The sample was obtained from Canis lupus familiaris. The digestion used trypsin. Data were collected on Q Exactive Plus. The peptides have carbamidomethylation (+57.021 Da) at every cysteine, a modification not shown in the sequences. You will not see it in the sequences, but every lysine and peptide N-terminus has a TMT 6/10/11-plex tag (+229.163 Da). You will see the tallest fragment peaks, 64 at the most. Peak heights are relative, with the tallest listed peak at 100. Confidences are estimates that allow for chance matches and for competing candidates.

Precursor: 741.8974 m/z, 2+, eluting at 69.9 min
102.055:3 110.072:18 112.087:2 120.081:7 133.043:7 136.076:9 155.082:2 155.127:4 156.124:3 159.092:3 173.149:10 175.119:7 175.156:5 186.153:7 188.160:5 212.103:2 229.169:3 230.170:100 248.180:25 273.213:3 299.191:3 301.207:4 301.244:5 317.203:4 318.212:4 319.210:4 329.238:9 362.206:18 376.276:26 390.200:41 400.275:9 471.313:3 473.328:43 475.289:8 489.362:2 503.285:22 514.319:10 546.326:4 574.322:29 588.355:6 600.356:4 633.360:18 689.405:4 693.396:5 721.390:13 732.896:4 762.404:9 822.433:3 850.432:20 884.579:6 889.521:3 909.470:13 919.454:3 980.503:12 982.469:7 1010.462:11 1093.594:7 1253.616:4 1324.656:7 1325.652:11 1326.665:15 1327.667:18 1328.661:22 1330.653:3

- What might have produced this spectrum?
  CLAFECPK
Confidence: secure

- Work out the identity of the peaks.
  102.06: imm. E, 120.08: imm. F, 133.04: imm. C(cam), 230.17: whole tag, 362.21: a1, 376.28: y1, 390.20: b1, 473.33: y2, 475.29: a2, 503.29: b2, 546.33: a3, 574.32: b3, 633.36: y3, 693.40: a4, 721.39: b4, 732.90: precursor-H2O²⁺, 762.40: y4, 822.43: a5, 850.43: b5, 909.47: y5, 980.50: y6, 982.47: a6, 1010.46: b6, 1093.59: y7

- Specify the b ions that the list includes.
  b1, b2, b3, b4, b5 and b6.

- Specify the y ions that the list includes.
  y1, y2, y3, y4, y5, y6 and y7.